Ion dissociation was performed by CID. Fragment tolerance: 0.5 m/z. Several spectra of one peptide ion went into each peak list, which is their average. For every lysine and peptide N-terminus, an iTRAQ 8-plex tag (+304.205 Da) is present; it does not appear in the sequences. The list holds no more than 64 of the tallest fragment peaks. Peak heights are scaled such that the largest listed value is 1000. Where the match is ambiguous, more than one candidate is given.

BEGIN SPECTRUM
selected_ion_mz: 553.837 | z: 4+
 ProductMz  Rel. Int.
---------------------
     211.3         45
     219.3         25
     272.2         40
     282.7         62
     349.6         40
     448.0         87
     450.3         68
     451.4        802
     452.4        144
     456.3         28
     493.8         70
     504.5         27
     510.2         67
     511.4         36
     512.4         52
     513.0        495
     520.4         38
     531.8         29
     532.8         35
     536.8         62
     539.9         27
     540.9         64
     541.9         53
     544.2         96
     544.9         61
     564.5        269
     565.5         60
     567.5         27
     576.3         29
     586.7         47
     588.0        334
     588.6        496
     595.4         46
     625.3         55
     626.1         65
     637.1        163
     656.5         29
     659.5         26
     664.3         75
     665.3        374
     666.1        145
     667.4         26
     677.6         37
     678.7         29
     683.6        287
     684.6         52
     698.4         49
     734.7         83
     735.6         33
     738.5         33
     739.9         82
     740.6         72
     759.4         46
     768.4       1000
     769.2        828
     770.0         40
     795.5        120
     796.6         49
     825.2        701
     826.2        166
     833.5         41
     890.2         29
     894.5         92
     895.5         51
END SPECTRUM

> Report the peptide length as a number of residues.
16 amino acid residues.

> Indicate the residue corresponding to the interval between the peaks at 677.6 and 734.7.
The gap comes to 57.1. The residue that fits is glycine (G), residue mass 57.0.

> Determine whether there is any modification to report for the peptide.
No reportable modification.

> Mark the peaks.
451.4 y(1) +K, 564.5 y(2) +L, 677.6 y(3) +I, 734.7 y(4) +G, 698.4 b(4), 795.5 b(5) +P, 540.9 b(8)²⁺ +IAT, 683.6 b(11)²⁺ +AVD, 739.9 b(12)²⁺ +I, 768.4 b(13)²⁺ +G, 825.2 b(14)²⁺ +I, 452.4 y(1) isotope, 565.5 y(2) isotope, 735.6 y(4) isotope, 796.6 b(5) isotope

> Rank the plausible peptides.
{"ANHAPIATAVDIGILK": "firm"}

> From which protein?
ATP synthase epsilon chain, chloroplastic (atpE, P09468), residues 35 to 50.